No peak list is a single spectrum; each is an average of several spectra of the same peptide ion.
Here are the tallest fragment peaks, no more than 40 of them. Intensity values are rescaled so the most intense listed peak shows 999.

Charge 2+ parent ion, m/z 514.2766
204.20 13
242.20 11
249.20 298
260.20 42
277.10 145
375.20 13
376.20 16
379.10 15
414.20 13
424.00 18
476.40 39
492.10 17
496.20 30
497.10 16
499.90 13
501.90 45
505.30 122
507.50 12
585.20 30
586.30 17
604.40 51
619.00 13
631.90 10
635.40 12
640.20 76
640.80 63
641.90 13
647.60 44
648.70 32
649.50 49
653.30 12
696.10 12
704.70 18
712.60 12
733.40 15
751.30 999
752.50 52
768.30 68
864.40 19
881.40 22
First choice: YIFQTDLK [0.99]
Mods: none
Molecular formula: C49H74N10O14
Monoisotopic mass: 1026.5386 Da
Cleavages seen: 5 of 7
Ion assignments: a2 = 249.20 | y2 = 260.20 | b2 = 277.10 | y3 = 375.20 | precursor-H2O 2+ = 505.30 | y5 = 604.40 | b5 = 653.30 | y6 = 751.30 | b6 = 768.30 | b7 = 881.40

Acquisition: The sample under study is from Schizosaccharomyces pombe. The spectra were recorded with CID fragmentation. MS2 resolution: low (0.5 m/z tolerance).